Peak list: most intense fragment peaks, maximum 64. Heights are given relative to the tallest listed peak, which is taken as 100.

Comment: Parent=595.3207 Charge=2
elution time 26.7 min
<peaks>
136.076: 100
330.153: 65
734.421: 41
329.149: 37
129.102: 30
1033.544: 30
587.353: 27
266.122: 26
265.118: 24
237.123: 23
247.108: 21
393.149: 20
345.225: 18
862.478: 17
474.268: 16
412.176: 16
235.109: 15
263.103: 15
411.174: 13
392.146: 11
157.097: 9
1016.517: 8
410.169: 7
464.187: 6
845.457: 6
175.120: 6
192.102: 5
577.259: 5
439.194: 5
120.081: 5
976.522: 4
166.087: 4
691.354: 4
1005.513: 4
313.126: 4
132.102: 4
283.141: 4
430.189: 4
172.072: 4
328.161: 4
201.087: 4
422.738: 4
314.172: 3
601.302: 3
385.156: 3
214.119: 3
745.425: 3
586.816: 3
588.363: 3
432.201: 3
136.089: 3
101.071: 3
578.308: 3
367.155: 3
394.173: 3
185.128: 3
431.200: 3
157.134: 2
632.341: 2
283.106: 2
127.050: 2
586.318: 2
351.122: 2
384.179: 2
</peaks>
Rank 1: GVGNQFLEGIR
Confidence in the match: 99%
Other candidates: nothing close
Molecular formula: C52H84N16O16
Intensity explained: 32%
Bonds covered: 8 of 10
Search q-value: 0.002
Order taken from the database: G1-V2, G9-I10
Peak assignments: 175.120: y1 | 345.225: y3 | 474.268: y4 | 587.353: y5 | 734.421: y6 | 862.478: y7 | 976.522: y8 | 1033.544: y9 | 157.097: b2 | 214.119: b3 | 328.161: b4 | 845.457: y7-NH3 | 422.738: y7-H2O²⁺ | 1016.517: y9-NH3 | 439.194: b5-NH3 | 129.102: a2 | 586.318: p-H2O²⁺ | 101.071: Q immonium | 120.081: F immonium

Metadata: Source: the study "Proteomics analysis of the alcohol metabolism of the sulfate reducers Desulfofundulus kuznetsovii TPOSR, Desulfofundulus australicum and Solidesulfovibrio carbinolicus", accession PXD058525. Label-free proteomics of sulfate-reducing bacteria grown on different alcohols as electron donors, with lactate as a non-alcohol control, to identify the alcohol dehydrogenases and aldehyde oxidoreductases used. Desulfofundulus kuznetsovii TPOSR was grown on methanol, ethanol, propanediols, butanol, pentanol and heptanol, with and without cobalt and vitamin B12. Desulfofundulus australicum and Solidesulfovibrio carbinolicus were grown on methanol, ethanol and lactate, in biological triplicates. Conditions of this sample: organism: Desulfofundulus kuznetsovii; strain: TPOSR; material: cells; genotype: wild type; treatment: electron donor: lactate (control); dose: 20 mM; time: mid-exponential phase; setting: 55 °C. Enzymatic digestion was performed using trypsin. Spectra were recorded on Orbitrap Exploris 480 using HCD fragmentation.